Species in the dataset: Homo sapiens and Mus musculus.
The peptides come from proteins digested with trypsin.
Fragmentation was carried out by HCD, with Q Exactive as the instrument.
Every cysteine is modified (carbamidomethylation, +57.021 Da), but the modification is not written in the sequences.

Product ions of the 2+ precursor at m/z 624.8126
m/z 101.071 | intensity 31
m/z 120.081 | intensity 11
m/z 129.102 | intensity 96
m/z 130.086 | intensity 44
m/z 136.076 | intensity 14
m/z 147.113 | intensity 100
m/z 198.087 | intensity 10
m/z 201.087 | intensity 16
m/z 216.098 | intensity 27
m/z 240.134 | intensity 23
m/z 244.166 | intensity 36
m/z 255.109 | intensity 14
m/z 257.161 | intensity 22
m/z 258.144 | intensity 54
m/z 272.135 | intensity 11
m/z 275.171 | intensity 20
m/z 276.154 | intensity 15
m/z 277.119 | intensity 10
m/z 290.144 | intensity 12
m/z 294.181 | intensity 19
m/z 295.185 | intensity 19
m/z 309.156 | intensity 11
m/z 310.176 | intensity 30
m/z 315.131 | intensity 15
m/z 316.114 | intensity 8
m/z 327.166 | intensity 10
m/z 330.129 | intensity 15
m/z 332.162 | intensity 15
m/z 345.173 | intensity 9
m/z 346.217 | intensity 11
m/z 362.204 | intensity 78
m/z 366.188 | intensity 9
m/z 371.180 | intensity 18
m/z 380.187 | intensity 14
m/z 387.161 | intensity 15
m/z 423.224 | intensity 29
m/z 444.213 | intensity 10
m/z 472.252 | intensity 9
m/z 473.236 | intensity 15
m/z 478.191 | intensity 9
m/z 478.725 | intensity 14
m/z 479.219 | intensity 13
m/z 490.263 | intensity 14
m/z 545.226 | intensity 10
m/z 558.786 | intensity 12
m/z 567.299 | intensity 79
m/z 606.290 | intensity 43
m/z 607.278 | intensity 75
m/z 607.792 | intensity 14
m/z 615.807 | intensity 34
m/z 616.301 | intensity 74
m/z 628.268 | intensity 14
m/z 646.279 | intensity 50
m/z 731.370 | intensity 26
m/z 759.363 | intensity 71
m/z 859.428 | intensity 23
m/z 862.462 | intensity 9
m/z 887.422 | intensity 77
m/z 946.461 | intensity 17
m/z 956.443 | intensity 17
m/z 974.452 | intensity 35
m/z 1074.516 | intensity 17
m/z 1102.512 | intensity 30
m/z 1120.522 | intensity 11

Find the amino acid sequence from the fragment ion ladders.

The precursor ion at m/z 624.8126 carries charge 2+, so its neutral mass is 1247.611 Da.

y ions: C-terminus first, starting mass water plus a proton (19.018):
y1 147.113: +128.095 = K
y2 275.171: +128.058 = Q
y3 362.204: +87.033 = S
y4 490.263: +128.059 = Q
y? 862.462: +372.199 = a stretch that the mass alone does not identify
The last y ion falls 386.16 short of MH+, which corresponds to a stretch that the mass alone does not identify

b fragments, read from the N-terminus, starting with one proton (1.007):
b2 272.135: +271.128 = possibly D + R
b3 387.161: +115.026 = D
b5 545.226: +158.065 = possibly A + S, or G + T
b6 646.279: +101.053 = T
b7 759.363: +113.084 = L/I
b8 887.422: +128.059 = Q
b9 974.452: +87.030 = S
b10 1102.512: +128.060 = Q
From the last b ion up to MH+ less water: 128.10 = K

From these steps alone: <gap 271.128>D<gap 158.065>TLQSQK. I and L are not distinguished.

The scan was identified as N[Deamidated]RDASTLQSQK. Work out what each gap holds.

- N[Deamidated]R: calculated 271.128, observed 271.128
- AS: calculated 158.069, observed 158.065
The whole peptide comes to 1247.611 Da, against 1247.611 measured.

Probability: 99%
Peak annotations: 101.071 [imm Q], 129.102 [y1-H2O+], 130.086 [y1-NH3+], 147.113 [y1+], 198.087 [internal QS-H2O], 216.098 [internal QS], 255.109 [b2-NH3+], 257.161 [y2-H2O+], 258.144 [y2-NH3+], 272.135 [b2+], 275.171 [y2+], 315.131 [b6-NH3++], 345.173 [y3-NH3+], 362.204 [y3+], 371.180 [b7-H2O++], 380.187 [b7++], 387.161 [b3+], 423.224 [y8-NH3++], 444.213 [b8++], 472.252 [y4-H2O+], 473.236 [y4-NH3+], 478.725 [b9-H2O++], 479.219 [b9-NH3++], 490.263 [y4+], 545.226 [b5+], 558.786 [y10-NH3++], 567.299 [y10++], 615.807 [p-H2O++], 616.301 [p-NH3++], 628.268 [b6-H2O+], 646.279 [b6+], 731.370 [a7+], 759.363 [b7+], 859.428 [a8+], 862.462 [y8+], 887.422 [b8+], 946.461 [a9+], 956.443 [b9-H2O+], 974.452 [b9+], 1074.516 [a10+], 1102.512 [b10+]